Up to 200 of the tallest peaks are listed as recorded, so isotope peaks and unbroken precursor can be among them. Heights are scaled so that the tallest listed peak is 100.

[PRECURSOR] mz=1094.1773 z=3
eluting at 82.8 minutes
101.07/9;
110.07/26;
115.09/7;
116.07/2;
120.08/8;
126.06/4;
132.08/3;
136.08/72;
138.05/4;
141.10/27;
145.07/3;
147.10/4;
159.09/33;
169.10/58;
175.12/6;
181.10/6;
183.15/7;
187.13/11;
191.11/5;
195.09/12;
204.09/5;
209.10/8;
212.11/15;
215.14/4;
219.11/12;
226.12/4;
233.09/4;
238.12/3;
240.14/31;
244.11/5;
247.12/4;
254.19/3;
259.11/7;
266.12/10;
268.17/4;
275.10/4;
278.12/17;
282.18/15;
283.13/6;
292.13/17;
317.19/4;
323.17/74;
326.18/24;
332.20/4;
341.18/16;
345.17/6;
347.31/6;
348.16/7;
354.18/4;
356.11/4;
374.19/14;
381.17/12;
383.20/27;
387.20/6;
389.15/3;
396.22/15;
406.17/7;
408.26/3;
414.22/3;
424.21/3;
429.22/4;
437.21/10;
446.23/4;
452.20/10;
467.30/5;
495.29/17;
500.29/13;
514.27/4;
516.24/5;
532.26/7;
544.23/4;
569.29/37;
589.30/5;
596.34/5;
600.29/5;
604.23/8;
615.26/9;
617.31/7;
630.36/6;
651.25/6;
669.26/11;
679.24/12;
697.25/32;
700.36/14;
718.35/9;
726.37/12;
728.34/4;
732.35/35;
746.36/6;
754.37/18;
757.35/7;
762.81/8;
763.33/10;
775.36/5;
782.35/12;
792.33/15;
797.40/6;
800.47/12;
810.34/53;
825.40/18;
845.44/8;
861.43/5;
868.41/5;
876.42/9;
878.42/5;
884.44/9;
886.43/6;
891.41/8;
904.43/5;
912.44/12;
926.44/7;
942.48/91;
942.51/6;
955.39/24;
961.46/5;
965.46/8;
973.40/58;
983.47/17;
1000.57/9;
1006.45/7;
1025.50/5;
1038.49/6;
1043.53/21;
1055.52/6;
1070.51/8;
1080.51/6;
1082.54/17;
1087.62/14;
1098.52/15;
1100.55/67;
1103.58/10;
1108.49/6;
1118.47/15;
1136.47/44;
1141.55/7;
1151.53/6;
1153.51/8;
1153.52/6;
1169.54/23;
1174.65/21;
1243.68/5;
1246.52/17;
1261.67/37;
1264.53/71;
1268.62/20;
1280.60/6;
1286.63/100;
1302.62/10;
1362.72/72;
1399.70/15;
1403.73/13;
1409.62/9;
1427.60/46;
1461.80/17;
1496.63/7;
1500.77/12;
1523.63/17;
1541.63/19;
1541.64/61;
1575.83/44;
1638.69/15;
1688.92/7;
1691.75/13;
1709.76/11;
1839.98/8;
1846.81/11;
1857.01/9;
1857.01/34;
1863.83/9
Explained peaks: 326.18 = y3, 383.20 = y4, 569.29 = y5, 732.35 = y6, 845.44 = y7, 942.48 = y8, 1043.53 = y9, 1100.55 = y10, 1286.63 = y11, 700.36 = y12^2+, 1500.77 = y13, 697.25 = b5, 810.34 = b6, 973.40 = b7, 1136.47 = b8, 1264.53 = b9, 1427.60 = b10, 1541.64 = b11, 1638.69 = b12, 1082.54 = y10-H2O, 1268.62 = y11-H2O, 679.24 = b5-H2O, 792.33 = b6-H2O, 955.39 = b7-H2O, 1118.47 = b8-H2O, 1246.52 = b9-H2O, 1523.63 = b11-H2O, 762.81 = b11-NH3^2+, 669.26 = a5, 782.35 = a6, 141.10 = int PA-CO, 169.10 = int PA, 195.09 = int GH, 209.10 = int HA, 215.14 = int TI, 240.14 = int PAA, 244.11 = int WG, 266.12 = int GHA, 292.13 = int YQ, 341.18 = int PAAT, 354.18 = int NPAA, 381.17 = int WGH, 406.17 = int QYN, 414.22 = int HLY, 452.20 = int WGHA, 544.23 = int YWGH, 600.29 = int WHLY, 617.31 = int PLYWG, 754.37 = int PLYWGH, 101.07 = Imm-Q, 110.07 = Imm-H, 136.08 = Imm-Y, 159.09 = Imm-W
ID: EEDWHLYYQYNPAATIWGTPLYWGHAV (0.99)
PTMs: none
Elemental formula: C158H206N36O42
Calculated monoisotopic mass: 3279.5090 Da
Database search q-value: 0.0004
Cleavage: one end was not made by the enzyme
Order not shown by the fragments: E1-H5, H25-V27

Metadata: Proteolysis was carried out with trypsin.